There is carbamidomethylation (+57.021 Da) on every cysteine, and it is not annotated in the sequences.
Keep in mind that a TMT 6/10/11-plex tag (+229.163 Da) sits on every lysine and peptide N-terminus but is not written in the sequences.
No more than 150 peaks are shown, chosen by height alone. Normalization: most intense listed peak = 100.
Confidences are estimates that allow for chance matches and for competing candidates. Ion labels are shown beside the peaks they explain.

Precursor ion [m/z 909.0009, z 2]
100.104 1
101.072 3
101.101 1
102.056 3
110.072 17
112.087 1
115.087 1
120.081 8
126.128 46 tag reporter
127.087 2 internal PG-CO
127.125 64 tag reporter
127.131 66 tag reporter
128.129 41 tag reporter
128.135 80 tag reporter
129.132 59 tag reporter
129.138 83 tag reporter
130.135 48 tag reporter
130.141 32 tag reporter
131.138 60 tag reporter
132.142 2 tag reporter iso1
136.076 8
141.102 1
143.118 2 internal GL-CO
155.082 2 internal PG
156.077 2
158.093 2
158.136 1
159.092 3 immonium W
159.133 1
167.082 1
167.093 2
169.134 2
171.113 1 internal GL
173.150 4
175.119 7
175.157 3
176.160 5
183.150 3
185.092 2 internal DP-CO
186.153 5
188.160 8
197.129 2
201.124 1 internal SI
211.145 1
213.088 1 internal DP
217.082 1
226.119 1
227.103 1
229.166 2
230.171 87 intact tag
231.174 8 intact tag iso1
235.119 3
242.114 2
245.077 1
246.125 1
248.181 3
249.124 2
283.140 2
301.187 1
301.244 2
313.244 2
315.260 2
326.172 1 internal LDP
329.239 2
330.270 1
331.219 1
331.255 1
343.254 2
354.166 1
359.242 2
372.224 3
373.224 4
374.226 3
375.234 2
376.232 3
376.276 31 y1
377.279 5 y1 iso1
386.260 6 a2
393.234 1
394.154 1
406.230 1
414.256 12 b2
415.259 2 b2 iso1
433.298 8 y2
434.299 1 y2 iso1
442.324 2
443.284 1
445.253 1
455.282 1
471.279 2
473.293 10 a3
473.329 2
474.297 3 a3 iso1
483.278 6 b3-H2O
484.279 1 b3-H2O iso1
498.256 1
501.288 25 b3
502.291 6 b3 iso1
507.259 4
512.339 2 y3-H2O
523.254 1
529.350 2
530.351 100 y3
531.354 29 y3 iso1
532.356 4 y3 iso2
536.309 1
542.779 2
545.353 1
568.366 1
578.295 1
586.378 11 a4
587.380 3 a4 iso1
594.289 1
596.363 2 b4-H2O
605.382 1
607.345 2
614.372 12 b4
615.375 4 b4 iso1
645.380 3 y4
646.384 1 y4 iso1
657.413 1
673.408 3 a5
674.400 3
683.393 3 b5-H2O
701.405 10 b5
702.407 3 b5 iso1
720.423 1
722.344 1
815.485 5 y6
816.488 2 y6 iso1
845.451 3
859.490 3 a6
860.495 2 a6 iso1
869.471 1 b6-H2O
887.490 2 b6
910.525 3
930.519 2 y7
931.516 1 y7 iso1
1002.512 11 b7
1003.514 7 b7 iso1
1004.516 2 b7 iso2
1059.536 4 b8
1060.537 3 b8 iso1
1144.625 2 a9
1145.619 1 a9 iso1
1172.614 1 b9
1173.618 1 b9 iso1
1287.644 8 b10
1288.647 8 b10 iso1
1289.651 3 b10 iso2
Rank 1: PSSISWDGLDPGK
Probability correct: 99%
Calculated mass: 1815.9773 Da
Precursor error: +5.5 ppm
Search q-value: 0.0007
Source protein: Phosphatidylethanolamine-binding protein 1 (Pebp1, P70296)
Taxon: Mus musculus
Neutral mass: 1815.987 Da
Stretches of unproven order: P1-S2

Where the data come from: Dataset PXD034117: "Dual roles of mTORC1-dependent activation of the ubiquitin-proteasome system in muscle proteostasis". The sample comes from Mus musculus. Conditions of this sample: material: skeletal muscle. The digest was prepared with trypsin. Acquired on Q Exactive HF.